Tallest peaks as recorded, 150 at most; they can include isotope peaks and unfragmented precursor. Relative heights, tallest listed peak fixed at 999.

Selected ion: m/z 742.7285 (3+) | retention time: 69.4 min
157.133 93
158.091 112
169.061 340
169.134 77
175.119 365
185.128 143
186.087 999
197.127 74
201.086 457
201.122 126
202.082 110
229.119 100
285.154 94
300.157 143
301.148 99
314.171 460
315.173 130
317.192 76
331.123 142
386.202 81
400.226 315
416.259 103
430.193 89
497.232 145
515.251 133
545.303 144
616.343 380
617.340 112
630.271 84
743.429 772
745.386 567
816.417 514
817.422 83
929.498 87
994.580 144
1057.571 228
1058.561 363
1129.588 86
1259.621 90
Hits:
- GQVTQALAAKEAELAEAEVAAR (very high)
Monoisotopic mass: 2225.1652 Da; Error: -0.7 ppm; Matched intensity: 73%; Protein: Phenylalanine--tRNA ligase alpha subunit (pheS, A0A4Y4B6A5); Position in protein: 81-102; Stretches of unproven order: G1-Q2, Q5-E11
Fragment annotation: 157.133 (int. AL-CO) | 158.091 (a2) | 169.061 (b2-NH3) | 175.119 (y1) | 185.128 (int. AL) | 186.087 (b2) | 201.086 (int. EA) | 201.122 (int. VT) | 229.119 (int. EV) | 285.154 (b3) | 300.157 (y6-NH3 2+) | 301.148 (int. TQA) | 314.171 (int. AEL) | 315.173 (int. AEL iso1) | 317.192 (y3) | 386.202 (b4) | 416.259 (y4) | 497.232 (b5-NH3) | 545.303 (y5) | 616.343 (y6) | 745.386 (y7) | 816.417 (y8) | 817.422 (y8 iso1) | 929.498 (y9) | 1058.561 (y10) | 1129.588 (y11)

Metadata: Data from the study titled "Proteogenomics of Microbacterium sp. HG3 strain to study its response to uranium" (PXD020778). Organism of origin: Microbacterium sp. Sample details: strain: HG3. The digest was prepared with trypsin. The instrument was Q Exactive HF.